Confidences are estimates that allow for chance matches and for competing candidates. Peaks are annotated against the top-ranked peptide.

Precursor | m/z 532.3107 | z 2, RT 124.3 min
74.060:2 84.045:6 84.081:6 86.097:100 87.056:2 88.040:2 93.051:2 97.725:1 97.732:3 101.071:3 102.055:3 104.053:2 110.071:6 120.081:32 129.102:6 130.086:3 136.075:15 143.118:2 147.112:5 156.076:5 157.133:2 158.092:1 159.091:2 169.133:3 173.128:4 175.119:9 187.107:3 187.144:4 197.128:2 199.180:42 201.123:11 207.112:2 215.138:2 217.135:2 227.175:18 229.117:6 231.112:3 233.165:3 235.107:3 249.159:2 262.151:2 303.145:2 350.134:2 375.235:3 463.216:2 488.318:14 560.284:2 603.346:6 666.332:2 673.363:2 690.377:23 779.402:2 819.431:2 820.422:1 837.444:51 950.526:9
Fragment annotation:
175.119  y1
262.151  y2
375.235  y3
488.318  y4
603.346  y5
690.377  y6
837.444  y7
950.526  y8
227.175  b2
158.092  y1-NH3
819.431  y7-H2O
820.422  y7-NH3
199.180  a2
173.128  internal LS-CO
201.123  internal LS
207.112  internal FS-CO
229.117  internal DI
235.107  internal FS
350.134  internal FSD
463.216  internal LFSD
86.097  Imm-L/I
88.040  Imm-D
120.081  Imm-F
Putative peptide: ILFSDILSR [near certain]
Modified residues: none
Calculated monoisotopic mass: 1062.6073 Da
Mass error: -0.5 ppm
Intensity explained: 75%
Backbone bonds with an ion: 8 of 8
Source protein: Ubiquitin-protein ligase E3B (Ube3b, Q9ES34)
Organism: Mus musculus
Stretches of unproven order: none

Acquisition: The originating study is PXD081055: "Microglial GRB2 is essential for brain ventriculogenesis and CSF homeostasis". This one is from Mus musculus. Sample conditions: material: whole brain; genotype: wild type (Grb2 fl/fl control). Enzymatic digestion was performed using trypsin. Instrument: Q Exactive Plus (fragmentation by HCD).